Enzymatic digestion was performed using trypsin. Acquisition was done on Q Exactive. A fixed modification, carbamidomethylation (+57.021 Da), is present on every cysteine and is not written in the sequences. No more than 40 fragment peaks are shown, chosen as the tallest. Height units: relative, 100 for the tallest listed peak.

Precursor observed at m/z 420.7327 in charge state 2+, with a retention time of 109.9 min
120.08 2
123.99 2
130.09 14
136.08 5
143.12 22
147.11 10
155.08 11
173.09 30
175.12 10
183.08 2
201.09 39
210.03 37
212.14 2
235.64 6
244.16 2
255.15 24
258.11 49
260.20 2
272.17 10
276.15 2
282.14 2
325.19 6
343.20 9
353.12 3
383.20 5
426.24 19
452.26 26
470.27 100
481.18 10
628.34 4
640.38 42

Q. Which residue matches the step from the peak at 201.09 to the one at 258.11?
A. Gap: 57.02 | Match: glycine (G) | Residue mass: 57.02

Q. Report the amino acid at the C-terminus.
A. It is arginine (R).

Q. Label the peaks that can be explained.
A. 173.09: a_2, 175.12: y_1, 183.08: b_2-H2O, 201.09: b_2, 235.64: y_4++, 255.15: y_2-NH3, 258.11: b_3, 272.17: y_2, 452.26: y_4-H2O, 470.27: y_4, 640.38: y_6

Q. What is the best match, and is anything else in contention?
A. AEGIPTPR (confidence 0.98)

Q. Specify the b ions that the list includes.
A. b2 and b3.